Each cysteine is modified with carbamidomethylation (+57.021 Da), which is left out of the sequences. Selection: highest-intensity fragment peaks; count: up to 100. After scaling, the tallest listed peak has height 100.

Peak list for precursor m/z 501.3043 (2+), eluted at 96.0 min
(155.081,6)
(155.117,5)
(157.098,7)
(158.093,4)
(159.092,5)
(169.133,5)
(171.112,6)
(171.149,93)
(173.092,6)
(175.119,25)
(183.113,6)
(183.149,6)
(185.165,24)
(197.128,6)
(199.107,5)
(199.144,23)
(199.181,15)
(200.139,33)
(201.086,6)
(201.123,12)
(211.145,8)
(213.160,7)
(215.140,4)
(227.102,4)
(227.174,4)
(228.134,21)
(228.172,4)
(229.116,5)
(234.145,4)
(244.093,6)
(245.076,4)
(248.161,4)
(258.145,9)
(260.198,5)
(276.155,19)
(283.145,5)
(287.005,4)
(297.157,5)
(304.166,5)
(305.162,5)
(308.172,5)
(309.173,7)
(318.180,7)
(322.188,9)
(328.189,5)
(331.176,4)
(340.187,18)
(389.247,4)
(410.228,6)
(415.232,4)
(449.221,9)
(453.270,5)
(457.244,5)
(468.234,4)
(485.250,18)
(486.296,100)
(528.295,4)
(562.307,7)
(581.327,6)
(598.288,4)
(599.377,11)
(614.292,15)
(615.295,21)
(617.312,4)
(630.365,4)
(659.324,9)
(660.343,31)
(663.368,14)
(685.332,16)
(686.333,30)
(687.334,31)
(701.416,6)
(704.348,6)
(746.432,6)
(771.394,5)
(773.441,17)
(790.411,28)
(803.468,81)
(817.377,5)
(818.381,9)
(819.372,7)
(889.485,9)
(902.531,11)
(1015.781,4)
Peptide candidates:
#1 VVGFIPIEK, 0.99
Intensity explained: 38%
Cleavages seen: 7 of 8
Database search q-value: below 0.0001
Species: Aquifex aeolicus
Residues the ladder does not order: E8-K9
Peak labels:
171.149  a2
199.144  b2
228.172  a3
258.145  y2-H2O
276.155  y2
304.166  int(VGF)
318.180  int(GFI)
340.187  int(PIE)
389.247  y3
415.232  int(GFIP)
453.270  int(IPIE)
486.296  y4
599.377  y5
746.432  y6
803.468  y7
902.531  y8

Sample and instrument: Sample organism: Aquifex aeolicus. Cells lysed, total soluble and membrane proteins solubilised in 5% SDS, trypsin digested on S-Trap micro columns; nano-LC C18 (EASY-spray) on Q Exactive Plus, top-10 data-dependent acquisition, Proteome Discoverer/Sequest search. Sample details: strain: VF5; material: cells; medium: SME mineral medium with thiosulfate under H2/CO2; time: late exponential phase; extract: total protein extract (5% SDS), S-Trap digestion. Digestion: trypsin. Fragmentation technique: HCD.